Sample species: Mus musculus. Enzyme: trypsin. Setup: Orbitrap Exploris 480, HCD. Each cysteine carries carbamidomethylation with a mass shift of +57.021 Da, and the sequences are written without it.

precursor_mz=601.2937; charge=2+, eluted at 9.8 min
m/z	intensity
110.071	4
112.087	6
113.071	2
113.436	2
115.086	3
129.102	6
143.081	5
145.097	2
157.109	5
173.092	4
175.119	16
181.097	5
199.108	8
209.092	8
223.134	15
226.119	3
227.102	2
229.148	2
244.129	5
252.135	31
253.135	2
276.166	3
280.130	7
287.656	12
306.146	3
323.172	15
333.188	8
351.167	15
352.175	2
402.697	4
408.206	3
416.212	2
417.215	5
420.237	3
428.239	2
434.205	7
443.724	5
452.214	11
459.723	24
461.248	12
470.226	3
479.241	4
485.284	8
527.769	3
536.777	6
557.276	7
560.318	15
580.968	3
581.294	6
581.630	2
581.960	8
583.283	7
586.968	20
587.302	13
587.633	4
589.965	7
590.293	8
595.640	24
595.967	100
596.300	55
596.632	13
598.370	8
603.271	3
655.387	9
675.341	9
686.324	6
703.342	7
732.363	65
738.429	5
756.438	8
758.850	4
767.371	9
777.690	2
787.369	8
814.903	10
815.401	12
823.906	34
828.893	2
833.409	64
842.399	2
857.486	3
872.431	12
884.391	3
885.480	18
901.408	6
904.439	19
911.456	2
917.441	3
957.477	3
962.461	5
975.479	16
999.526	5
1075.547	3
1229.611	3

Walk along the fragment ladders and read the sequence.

The precursor, m/z 601.2937 with charge state 2+, has neutral mass 1200.573 Da.

Series: y; read from: C-terminus; start: water plus a proton (19.018):
y1 175.119: +156.101 = R
y2 276.166: +101.047 = T
y3 333.188: +57.022 = G
y4 461.248: +128.060 = Q
y5 560.318: +99.070 = V
y6 675.341: +115.023 = D
y7 732.363: +57.022 = G
y8 833.409: +101.046 = T
y9 904.439: +71.030 = A
y10 975.479: +71.040 = A
Final y -> MH+: 226.10 = a mass that would fit E + P

The b series goes from the N-terminus, and its starting value is a proton (1.007):
b2 227.102: +226.095 = a mass that would fit E + P
b? 470.226: +243.124 = a mass that would fit D + K, or R + S

Partial sequence: [gap 226.095]AATGDVQGTR.

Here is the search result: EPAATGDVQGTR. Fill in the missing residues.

- EP: calculated 226.095, observed 226.095
Whole peptide: calculated 1200.573 Da, measured 1200.573.

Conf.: confident
Interpreted peaks: {"imm. R-NH3": 112.087, "y1-H2O": 157.109, "y1": 175.119, "a2": 199.108, "b2-H2O": 209.092, "int. AAT-H2O": 226.119, "b2": 227.102, "int. AAT": 244.129, "y2": 276.166, "b3-H2O": 280.130, "y3": 333.188, "b4-H2O": 351.167, "y8-H2O(2+)": 408.206, "y8(2+)": 417.215, "y9-H2O(2+)": 443.724, "b5-H2O": 452.214, "y4": 461.248, "b5": 470.226, "y10-H2O(2+)": 479.241, "y11-H2O(2+)": 527.769, "y11(2+)": 536.777, "y5": 560.318, "y6": 675.341, "y7": 732.363, "y8-H2O": 815.401, "y8": 833.409, "y9": 904.439, "y10-H2O": 957.477, "y10": 975.479}
Apparently also in the isolation window: RLQSIGTENTEENRR (3+, m/z 601.64): b4 485.284, b5 598.370, b6 655.387, b7 756.438, b8 885.480, b9 999.526, b11 1229.611